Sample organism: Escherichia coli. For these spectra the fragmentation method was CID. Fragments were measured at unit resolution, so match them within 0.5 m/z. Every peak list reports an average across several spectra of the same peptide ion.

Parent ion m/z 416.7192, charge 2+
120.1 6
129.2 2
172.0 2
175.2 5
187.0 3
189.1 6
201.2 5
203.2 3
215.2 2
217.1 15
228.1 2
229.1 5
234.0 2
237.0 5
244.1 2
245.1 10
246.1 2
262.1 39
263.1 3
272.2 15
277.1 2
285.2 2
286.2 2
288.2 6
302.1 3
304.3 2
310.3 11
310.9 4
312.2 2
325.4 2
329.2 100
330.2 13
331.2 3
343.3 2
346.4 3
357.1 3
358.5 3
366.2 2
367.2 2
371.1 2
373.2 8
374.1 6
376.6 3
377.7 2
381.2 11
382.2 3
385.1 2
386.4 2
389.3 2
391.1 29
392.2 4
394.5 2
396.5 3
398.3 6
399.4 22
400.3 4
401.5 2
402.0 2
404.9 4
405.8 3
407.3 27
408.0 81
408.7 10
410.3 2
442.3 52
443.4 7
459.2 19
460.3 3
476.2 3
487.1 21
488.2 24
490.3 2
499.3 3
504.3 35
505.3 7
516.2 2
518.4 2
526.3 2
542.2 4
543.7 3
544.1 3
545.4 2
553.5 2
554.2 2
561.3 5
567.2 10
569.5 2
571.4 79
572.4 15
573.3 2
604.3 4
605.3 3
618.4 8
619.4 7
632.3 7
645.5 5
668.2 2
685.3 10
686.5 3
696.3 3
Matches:
  FNELGPR	near certain, 99%
Mods: none
Elemental formula: C37H57N11O11
Intensity explained: 57%
Species: Escherichia coli
Order not fixed by the main ion series: none
Fragment annotation: y1+ at 175.2 | y2+ at 272.2 | y3+ at 329.2 | y4+ at 442.3 | y5+ at 571.4 | y6+ at 685.3 | b2+ at 262.1 | b3+ at 391.1 | b4+ at 504.3 | b5+ at 561.3 | y3-NH3+ at 312.2 | b2-H2O+ at 244.1 | b2-NH3+ at 245.1 | b3-H2O+ at 373.2 | parent-H2O++ at 408.0 | parent-NH3++ at 408.7 | b3+ isotope at 392.2 | y4+ isotope at 443.4 | b4+ isotope at 505.3 | y5+ isotope at 572.4